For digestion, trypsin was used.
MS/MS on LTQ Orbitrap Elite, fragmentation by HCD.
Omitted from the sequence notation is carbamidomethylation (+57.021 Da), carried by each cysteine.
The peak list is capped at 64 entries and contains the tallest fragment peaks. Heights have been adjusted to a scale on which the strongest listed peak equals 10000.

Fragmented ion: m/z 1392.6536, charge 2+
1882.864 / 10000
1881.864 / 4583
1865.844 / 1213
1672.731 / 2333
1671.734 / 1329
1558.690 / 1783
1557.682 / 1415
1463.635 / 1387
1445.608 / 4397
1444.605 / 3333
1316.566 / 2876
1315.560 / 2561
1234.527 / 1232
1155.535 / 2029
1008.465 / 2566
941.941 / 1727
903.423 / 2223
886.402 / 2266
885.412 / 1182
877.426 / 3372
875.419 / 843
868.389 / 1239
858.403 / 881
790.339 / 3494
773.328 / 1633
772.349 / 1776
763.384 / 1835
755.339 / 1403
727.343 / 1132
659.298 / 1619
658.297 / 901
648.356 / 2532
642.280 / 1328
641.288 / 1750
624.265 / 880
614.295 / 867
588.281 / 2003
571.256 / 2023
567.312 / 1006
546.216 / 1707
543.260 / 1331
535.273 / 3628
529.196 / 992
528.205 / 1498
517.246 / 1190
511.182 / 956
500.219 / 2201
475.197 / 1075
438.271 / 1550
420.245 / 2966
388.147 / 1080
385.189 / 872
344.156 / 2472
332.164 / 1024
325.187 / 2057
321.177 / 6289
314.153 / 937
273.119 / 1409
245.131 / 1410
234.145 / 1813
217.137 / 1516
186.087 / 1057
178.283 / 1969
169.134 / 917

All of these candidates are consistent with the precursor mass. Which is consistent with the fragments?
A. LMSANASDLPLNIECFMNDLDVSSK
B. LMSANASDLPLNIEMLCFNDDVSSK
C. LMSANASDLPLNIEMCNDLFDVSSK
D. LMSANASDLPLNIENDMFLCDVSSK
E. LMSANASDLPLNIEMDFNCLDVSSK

Answer: A, LMSANASDLPLNIECFMNDLDVSSK. The counts of b and y ions that match are 20 for A, 15 for B, 15 for C, 15 for D and 16 for E.

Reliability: high
Fragment ions: 234.145 y2 | 321.177 y3 | 420.245 y4 | 535.273 y5 | 648.356 y6 | 763.384 y7 | 877.426 y8 | 1008.465 y9 | 1155.535 y10 | 1315.560 y11 | 1444.605 y12 | 1557.682 y13 | 1671.734 y14 | 1881.864 y16 | 245.131 b2 | 332.164 b3 | 517.246 b5 | 588.281 b6 | 790.339 b8 | 903.423 b9 | 314.153 b3-H2O | 385.189 b4-H2O | 500.219 b5-NH3 | 571.256 b6-NH3 | 885.412 b9-H2O | 886.402 b9-NH3 | 217.137 a2 | 186.087 int(AN) | 273.119 int(SAN) | 325.187 int(PLN) | 344.156 int(SANA) | 388.147 int(NASD) | 438.271 int(LPLN) | 567.312 int(PLNIE) | 727.343 int(PLNIEC) | 1316.566 y11 13C | 1445.608 y12 13C | 1558.690 y13 13C | 1672.731 y14 13C | 1882.864 y16 13C